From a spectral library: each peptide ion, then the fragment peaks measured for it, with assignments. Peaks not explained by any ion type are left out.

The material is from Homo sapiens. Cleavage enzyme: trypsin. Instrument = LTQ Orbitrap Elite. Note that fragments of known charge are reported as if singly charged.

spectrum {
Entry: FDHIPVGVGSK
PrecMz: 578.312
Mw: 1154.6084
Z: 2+
m/z | Abundance | annotation
110.071 | 14.3 | imm(H)
120.081 | 2.3 | imm(F)
129.102 | 3.7 | y1-H2O
130.086 | 2.2 | y1-NH3
147.113 | 5.2 | y1
223.155 | 9.2 | internal HI-CO
234.146 | 1.9 | y2
251.150 | 11.2 | internal HI
253.093 | 3.6 | internal DH
291.166 | 7.6 | y3
353.218 | 2.2 | internal PVGV
366.178 | 1.9 | internal DHI
382.151 | 9.0 | b3-H2O
390.233 | 1.9 | y4
400.161 | 58.7 | b3
485.250 | 8.9 | a4
495.236 | 3.2 | b4-H2O
513.245 | 17.4 | b4
546.326 | 2.7 | y6
625.367 | 4.9 | y7-H2O
643.377 | 100.0 | y7
756.461 | 15.3 | y8
893.524 | 2.0 | y9
1008.549 | 9.2 | y10
1155.616 | 51.3 | parent
}
Certainty: 0.99

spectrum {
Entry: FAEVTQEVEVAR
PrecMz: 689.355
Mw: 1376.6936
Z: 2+
m/z | Abundance | annotation
120.081 | 100.0 | imm(F)
191.118 | 28.6 | a2
201.123 | 6.0 | internal VT
219.113 | 41.1 | b2
348.156 | 51.4 | b3
474.269 | 10.9 | y4
573.337 | 17.6 | y5
702.382 | 25.9 | y6
830.442 | 20.4 | y7
931.486 | 79.3 | y8
1030.555 | 28.7 | y9
}
Certainty: 0.99

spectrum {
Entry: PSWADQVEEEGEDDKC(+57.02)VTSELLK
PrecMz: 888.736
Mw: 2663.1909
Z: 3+
m/z | Abundance | annotation
129.103 | 5.8 | y1-H2O
130.086 | 3.4 | y1-NH3
147.113 | 4.8 | y1
157.097 | 10.0 | a2
159.092 | 12.5 | imm(W)
185.092 | 9.3 | b2
260.197 | 2.7 | y2
343.160 | 1.8 | internal DQV
353.162 | 6.9 | b3-H2O
371.173 | 4.1 | b3
373.280 | 2.6 | y3
414.213 | 2.0 | a4
424.202 | 2.2 | b4-H2O
442.208 | 3.7 | b4
557.237 | 7.8 | b5
588.313 | 1.9 | y10-NH3(2+)
654.319 | 2.7 | y11(2+)
685.290 | 2.4 | b6
690.410 | 2.0 | y6
766.345 | 2.0 | b7-H2O
784.366 | 3.1 | b7
811.886 | 2.4 | y14(2+)
876.409 | 3.1 | y15(2+)
949.498 | 3.1 | y8
1045.991 | 4.1 | y18-NH3(2+)
1192.626 | 5.4 | y10
1240.567 | 14.0 | y21(2+)
1880.847 | 18.4 | y16
1979.920 | 10.1 | y17
2107.989 | 9.0 | y18
2223.000 | 35.2 | y19
2294.027 | 26.4 | y20
2480.105 | 20.8 | y21
2567.147 | 20.2 | y22
2664.217 | 100.0 | parent
}
Certainty: 0.99

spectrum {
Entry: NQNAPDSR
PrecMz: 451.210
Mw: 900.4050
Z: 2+
m/z | Abundance | annotation
158.093 | 4.8 | y1-NH3
175.119 | 100.0 | y1
262.152 | 7.1 | y2
321.157 | 5.7 | y6-H2O(2+)
474.230 | 5.2 | y4
659.312 | 10.9 | y6
}
Certainty: 0.98

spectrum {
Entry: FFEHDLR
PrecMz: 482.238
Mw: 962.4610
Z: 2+
m/z | Abundance | annotation
110.072 | 8.2 | imm(H)
120.081 | 100.0 | imm(F)
175.119 | 9.3 | y1
253.094 | 7.5 | internal HD
267.149 | 49.8 | a2
270.649 | 14.6 | y4(2+)
288.203 | 46.6 | y2
295.145 | 11.4 | b2
335.172 | 8.3 | y5(2+)
403.231 | 16.0 | y3
540.288 | 26.9 | y4
651.321 | 22.9 | y5-H2O
669.331 | 63.6 | y5
676.275 | 13.6 | b5
816.400 | 54.2 | y6
963.471 | 42.3 | parent
}
Certainty: 0.99

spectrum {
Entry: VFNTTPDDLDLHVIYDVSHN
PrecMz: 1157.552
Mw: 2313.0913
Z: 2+
m/z | Abundance | annotation
110.071 | 20.9 | imm(H)
120.081 | 7.9 | imm(F)
216.098 | 15.0 | internal NT
219.149 | 15.0 | a2
225.098 | 10.9 | internal SH
247.144 | 17.8 | b2
262.119 | 9.8 | internal FN
270.120 | 31.0 | y2
357.152 | 31.7 | y3
361.187 | 24.6 | b3
444.222 | 18.1 | b4-H2O
456.220 | 24.0 | y4
462.233 | 18.8 | b4
545.271 | 56.6 | b5-H2O
556.221 | 9.6 | internal PDDLD
563.283 | 16.5 | b5
571.246 | 18.0 | y5
734.311 | 43.1 | y6
847.392 | 47.3 | y7
926.944 | 13.1 | y16(2+)
927.446 | 19.7 | y16(2+) 13C
946.462 | 25.0 | y8
1083.519 | 38.3 | y9
1196.599 | 22.9 | y10
1311.620 | 8.6 | y11
1424.717 | 16.0 | y12
1467.700 | 11.1 | b13
1539.742 | 9.5 | y13
1733.808 | 15.7 | y15-H2O
1751.822 | 100.0 | y15
1953.909 | 23.2 | y17
2067.961 | 39.0 | y18
2182.043 | 15.4 | b19
2215.042 | 16.8 | y19
}
Certainty: 0.99